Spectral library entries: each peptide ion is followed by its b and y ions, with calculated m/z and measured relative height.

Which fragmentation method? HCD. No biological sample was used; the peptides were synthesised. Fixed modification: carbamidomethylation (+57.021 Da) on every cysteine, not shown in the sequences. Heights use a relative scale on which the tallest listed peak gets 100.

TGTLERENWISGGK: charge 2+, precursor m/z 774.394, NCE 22
147.11; 15 "y1"
204.13; 21 "y2"
261.16; 43 "y3"
348.19; 100 "y4"
461.27; 25 "y5"
544.26; 10 "b9++"
647.35; 10 "y6"
658.35; 6 "b6"
695.36; 9 "y12++"
701.34; 14 "b13++"
723.87; 10 "y13++"
761.39; 7 "y7"
787.39; 15 "b7"
890.44; 6 "y8"
901.44; 10 "b8"
1046.54; 14 "y9"
1087.52; 23 "b9"
1200.60; 60 "b10"
1287.63; 29 "b11"
1344.65; 13 "b12"
1401.68; 20 "b13"

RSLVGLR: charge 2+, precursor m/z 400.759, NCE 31
175.12; 100 "y1"
228.65; 2 "b4++"
244.14; 3 "b2"
257.16; 3 "b5++"
288.20; 3 "y2"
345.22; 13 "y3"
357.22; 12 "b3"
444.29; 20 "y4"
456.29; 24 "b4"
513.31; 76 "b5"
557.38; 31 "y5"
626.40; 51 "b6"
644.41; 80 "y6"

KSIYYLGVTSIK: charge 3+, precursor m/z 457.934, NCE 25
147.11; 3 "y1"
216.13; 1 "b2"
224.64; 1 "y4++"
260.20; 2 "y2"
274.18; 2 "y5++"
302.69; 1 "y6++"
328.18; 1 "b5++"
329.22; 2 "b3"
347.23; 4 "y3"
359.23; 6 "y7++"
384.72; 2 "b6++"
413.23; 1 "b7++"
440.76; 1 "y8++"
448.28; 27 "y4"
492.28; 22 "b4"
513.29; 1 "b9++"
547.34; 10 "y5"
604.37; 100 "y6"
655.34; 76 "b5"
717.45; 13 "y7"
768.43; 5 "b6"
825.45; 11 "b7"
880.51; 1 "y8"
924.52; 1 "b8"

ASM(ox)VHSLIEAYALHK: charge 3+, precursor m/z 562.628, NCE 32
147.11; 26 "y1"
159.08; 23 "b2"
284.17; 74 "y2"
306.11; 9 "b3"
315.14; 6 "b6++"
316.18; 20 "y5++"
351.70; 22 "y6++"
371.68; 16 "b7++"
397.26; 31 "y3"
416.22; 6 "y7++"
428.22; 9 "b8++"
468.29; 68 "y4"
472.76; 6 "y8++"
492.74; 12 "b9++"
529.31; 3 "y9++"
542.24; 15 "b5"
572.82; 4 "y10++"
629.27; 25 "b6"
631.36; 84 "y5"
641.35; 19 "y11++"
690.89; 9 "y12++"
702.39; 100 "y6"
742.36; 82 "b7"
764.40; 24 "y13++"
807.92; 20 "y14++"
831.44; 95 "y7"
855.44; 40 "b8"
944.52; 17 "y8"
984.48; 29 "b9"
1055.52; 16 "b10"
1144.64; 8 "y10"
1218.58; 4 "b11"

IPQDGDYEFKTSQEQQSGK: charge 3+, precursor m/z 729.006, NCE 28
147.11; 7 "y1"
204.13; 6 "y2"
211.14; 11 "b2"
291.17; 9 "y3"
339.20; 2 "b3"
419.22; 3 "y4"
496.74; 3 "y9++"
547.28; 3 "y5"
560.78; 8 "y10++"
597.28; 2 "b10++"
626.28; 3 "b6"
634.32; 7 "y11++"
676.33; 11 "y6"
691.32; 100 "b12++"
780.37; 7 "y13++"
804.38; 6 "y7"
819.87; 2 "b14++"
866.39; 11 "y15++"
891.42; 12 "y8"
918.38; 3 "b8"
923.91; 22 "y16++"
987.94; 11 "y17++"
992.46; 24 "y9"
1036.46; 7 "y18++"

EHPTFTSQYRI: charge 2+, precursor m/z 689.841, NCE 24
267.11; 72 "b2"
364.16; 2 "b3"
556.79; 20 "y9++"
624.29; 3 "b10++"
625.32; 5 "y10++"
666.36; 2 "y5"
767.40; 4 "y6"
914.47; 6 "y7"
1015.52; 5 "y8"
1112.57; 100 "y9"

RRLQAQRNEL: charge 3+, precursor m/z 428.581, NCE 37
132.10; 57 "y1"
157.11; 57 "b2++"
277.68; 26 "b4++"
313.20; 27 "b5++"
377.23; 94 "b6++"
426.29; 100 "b3"
455.28; 31 "b7++"
531.29; 28 "y4"
659.35; 68 "y5"
730.38; 83 "y6"
753.45; 22 "b6"
858.44; 37 "y7"
971.53; 19 "y8"

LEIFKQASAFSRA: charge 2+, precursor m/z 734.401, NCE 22
243.13; 43 "b2"
333.19; 10 "y3"
356.22; 39 "b3"
480.26; 17 "y4"
483.26; 19 "y9++"
503.29; 20 "b4"
551.29; 16 "y5"
556.80; 46 "y10++"
613.34; 100 "y11++"
631.38; 19 "b5"
638.33; 39 "y6"
677.86; 20 "y12++"
689.88; 43 "b12++"
709.36; 51 "y7"
759.44; 29 "b6"
830.48; 24 "b7"
837.42; 88 "y8"
917.51; 7 "b8"
965.52; 34 "y9"
988.55; 8 "b9"
1112.58; 30 "y10"
1135.61; 9 "b10"